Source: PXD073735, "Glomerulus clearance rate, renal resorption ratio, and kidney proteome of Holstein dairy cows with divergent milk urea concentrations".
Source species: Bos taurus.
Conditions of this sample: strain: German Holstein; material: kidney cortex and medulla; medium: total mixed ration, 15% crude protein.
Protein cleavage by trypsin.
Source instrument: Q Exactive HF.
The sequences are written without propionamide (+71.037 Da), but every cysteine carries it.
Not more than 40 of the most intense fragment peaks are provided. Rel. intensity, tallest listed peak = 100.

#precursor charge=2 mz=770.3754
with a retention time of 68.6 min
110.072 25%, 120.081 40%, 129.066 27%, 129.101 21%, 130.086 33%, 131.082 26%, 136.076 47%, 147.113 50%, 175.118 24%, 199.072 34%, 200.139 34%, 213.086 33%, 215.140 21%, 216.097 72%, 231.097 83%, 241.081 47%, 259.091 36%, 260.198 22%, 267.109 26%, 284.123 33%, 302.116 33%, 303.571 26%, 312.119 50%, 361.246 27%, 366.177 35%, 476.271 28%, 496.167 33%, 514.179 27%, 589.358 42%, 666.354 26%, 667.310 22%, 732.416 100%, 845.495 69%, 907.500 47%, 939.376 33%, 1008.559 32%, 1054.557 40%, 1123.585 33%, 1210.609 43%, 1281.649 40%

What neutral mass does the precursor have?
M = (m/z − 1.00728) × 2 = 1538.736 Da.

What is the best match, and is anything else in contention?
EEASDYLE[+14.0157]LDTIK - probable

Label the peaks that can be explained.
129.10 -> y1-H2O, 130.09 -> y1-NH3, 136.08 -> Imm-Y, 147.11 -> y1, 215.14 -> internal TI, 231.10 -> a2, 241.08 -> b2-H2O, 259.09 -> b2, 260.20 -> y2, 312.12 -> b3-H2O, 361.25 -> y3, 476.27 -> y4, 514.18 -> b5-H2O, 589.36 -> y5, 732.42 -> y6, 845.50 -> y7, 1008.56 -> y8, 1123.59 -> y9, 1210.61 -> y10, 1281.65 -> y11

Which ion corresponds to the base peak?
The signal at m/z 732.416 corresponds to y6, namely the last 6 residues (ELDTIK), charge 1+.